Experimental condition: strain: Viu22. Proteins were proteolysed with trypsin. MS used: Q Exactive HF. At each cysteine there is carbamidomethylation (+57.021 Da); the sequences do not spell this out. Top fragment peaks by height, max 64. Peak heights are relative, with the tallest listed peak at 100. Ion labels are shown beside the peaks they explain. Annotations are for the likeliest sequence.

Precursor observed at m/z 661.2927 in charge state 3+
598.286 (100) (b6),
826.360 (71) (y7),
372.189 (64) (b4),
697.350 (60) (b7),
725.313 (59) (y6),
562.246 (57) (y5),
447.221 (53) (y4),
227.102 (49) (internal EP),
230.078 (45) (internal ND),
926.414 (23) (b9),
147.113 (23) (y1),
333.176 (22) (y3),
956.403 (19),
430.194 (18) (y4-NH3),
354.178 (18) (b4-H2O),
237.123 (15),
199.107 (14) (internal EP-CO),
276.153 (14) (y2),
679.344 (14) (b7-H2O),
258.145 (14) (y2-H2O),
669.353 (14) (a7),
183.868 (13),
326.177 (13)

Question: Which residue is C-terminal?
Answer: The residue is lysine (K).

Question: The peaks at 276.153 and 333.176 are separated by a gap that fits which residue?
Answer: The gap equals 57.023 and corresponds to glycine (G), which has a residue mass of 57.021.

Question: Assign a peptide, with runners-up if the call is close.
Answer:
1. KGGEPEVNDTETYDNGEK - firm, 99%

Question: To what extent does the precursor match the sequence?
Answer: Theoretical m/z = 661.2922, thus error = +0.7 ppm.

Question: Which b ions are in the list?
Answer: b4, b6, b7 and b9.

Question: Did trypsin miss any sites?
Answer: It contains 1, located after K1.

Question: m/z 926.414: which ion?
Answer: The identity of the m/z 926.414 peak is b9: the first 9 residues (KGGEPEVND), charge 1+.